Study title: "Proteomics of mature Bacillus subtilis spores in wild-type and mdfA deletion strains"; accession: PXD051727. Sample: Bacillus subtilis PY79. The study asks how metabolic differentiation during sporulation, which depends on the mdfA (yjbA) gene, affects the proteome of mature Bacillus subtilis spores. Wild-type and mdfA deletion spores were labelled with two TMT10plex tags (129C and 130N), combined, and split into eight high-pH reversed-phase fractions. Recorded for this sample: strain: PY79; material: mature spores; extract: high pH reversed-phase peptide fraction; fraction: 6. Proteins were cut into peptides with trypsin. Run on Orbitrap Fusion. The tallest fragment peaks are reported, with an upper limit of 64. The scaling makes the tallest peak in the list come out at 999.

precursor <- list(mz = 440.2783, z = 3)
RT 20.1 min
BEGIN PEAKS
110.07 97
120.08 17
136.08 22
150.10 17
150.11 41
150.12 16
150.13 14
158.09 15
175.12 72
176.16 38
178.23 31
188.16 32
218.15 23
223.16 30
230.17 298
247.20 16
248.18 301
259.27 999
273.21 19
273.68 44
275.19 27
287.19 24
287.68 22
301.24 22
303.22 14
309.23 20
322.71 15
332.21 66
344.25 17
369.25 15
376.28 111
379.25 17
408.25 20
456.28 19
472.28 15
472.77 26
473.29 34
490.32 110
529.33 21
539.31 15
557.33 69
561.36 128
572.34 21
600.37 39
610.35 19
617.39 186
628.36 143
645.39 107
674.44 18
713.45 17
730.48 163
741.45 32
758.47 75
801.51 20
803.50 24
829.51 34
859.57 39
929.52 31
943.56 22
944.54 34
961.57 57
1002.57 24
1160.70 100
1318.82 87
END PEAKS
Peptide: [TMT6plex]-RSTALANK[TMT6plex] (confidence 99%)
PTMs: a TMT 6/10/11-plex tag on the N-terminus and a TMT 6/10/11-plex tag on K8
Chemical formula: C51[13C]8H105N15[15N]2O16
Calculated monoisotopic mass: 1317.8134 Da
Cleavages seen: 5 of 7
Precursor neutral mass: 1317.813 Da
Order not fixed by the main ion series: R1-T3
Fragment assignments:
376.28 → y1
490.32 → y2
561.36 → y3
674.44 → y4
287.68 → b3^2
645.39 → b4
758.47 → b5
829.51 → b6
943.56 → b7
472.28 → b7^2
473.29 → y2-NH3
456.28 → b2-NH3
557.33 → b3-NH3
628.36 → b4-NH3
741.45 → b5-NH3
617.39 → a4
730.48 → a5
801.51 → a6
1318.82 → parent
230.17 → tag ion